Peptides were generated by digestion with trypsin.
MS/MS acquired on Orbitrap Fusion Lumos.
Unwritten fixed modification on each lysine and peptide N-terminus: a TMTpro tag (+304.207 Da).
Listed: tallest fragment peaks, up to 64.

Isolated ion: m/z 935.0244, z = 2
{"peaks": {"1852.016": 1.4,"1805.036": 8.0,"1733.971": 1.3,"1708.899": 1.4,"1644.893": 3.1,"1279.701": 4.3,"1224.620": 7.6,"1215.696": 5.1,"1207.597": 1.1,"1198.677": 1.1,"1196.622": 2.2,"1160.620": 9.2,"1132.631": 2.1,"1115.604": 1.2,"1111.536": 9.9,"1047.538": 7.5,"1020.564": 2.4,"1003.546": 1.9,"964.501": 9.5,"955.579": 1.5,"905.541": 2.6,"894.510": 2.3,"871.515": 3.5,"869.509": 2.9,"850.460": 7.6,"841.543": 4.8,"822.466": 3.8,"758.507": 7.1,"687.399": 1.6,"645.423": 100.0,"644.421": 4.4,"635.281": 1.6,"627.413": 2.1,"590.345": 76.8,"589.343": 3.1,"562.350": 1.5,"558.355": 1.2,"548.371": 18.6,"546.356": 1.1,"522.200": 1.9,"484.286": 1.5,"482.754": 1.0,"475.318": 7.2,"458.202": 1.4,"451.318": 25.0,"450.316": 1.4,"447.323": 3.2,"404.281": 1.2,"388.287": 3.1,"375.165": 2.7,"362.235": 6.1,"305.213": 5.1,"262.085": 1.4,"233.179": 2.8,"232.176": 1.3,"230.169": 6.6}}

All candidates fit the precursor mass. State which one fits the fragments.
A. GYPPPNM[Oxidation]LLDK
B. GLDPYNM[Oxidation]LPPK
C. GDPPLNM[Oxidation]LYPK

It is B, GLDPYNM[Oxidation]LPPK.

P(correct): 99%
Fragment assignments: y3 at 645.423, b3 at 590.345, y1 at 451.318, y2 at 548.371, b7 at 1111.536, b6 at 964.501, b8-CH4SO at 1160.620, b5 at 850.460, b8 at 1224.620, b7-CH4SO at 1047.538, b2 at 475.318, y4 at 758.507, b1 at 362.235, y8-CH4SO at 1215.696, tag ion at 305.213, y5-CH4SO at 841.543, y8 at 1279.701, a5 at 822.466, a2 at 447.323, PYN internal at 375.165, y5 at 905.541, a8 at 1196.622, y3-H2O at 627.413, PYNM[Oxidation] internal at 522.200, PYNM[Oxidation]L internal at 635.281, b4 at 687.399, a3 at 562.350, NM[Oxidation] internal at 262.085, b8-NH3 at 1207.597